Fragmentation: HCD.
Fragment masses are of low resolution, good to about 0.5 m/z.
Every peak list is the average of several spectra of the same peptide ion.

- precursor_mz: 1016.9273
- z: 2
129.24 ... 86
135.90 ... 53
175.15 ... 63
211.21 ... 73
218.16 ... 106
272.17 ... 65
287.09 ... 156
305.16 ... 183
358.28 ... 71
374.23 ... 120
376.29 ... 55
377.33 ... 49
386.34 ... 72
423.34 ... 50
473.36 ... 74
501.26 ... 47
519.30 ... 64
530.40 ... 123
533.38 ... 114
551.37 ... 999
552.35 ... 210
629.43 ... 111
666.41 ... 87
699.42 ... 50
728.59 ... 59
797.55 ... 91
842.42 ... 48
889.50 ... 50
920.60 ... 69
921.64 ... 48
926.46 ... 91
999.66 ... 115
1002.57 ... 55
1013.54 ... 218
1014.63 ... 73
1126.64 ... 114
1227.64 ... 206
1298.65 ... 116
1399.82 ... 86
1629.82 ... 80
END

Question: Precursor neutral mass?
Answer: The m/z less the proton mass (1.00728), all multiplied by 2, is 2031.840 Da.

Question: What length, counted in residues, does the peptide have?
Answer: 19 residues.

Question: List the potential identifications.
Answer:
- C(+57.02)GSVDDTATLSEMDPGSYK: confident, 99%

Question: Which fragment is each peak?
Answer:
129.24  y1-H2O
218.16  b2
287.09  b3-H2O
305.16  b3
376.29  a4
386.34  b4-H2O
501.26  b5-H2O
519.30  b5
533.38  y5-H2O
551.37  y5
552.35  y5 iso1
666.41  y6
797.55  y7
889.50  b9-H2O
926.46  y8
1002.57  b10-H2O
1013.54  y9
1014.63  y9 iso1
1126.64  y10
1227.64  y11
1298.65  y12
1399.82  y13
1629.82  y15

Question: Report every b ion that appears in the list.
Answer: b2, b3 and b5.

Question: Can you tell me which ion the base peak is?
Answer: m/z: 551.37 | Ion: y5 | Description: the last 5 residues (PGSYK), charge 1+

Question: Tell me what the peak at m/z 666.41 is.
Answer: m/z 666.41 is y6: the last 6 residues (DPGSYK), charge 1+.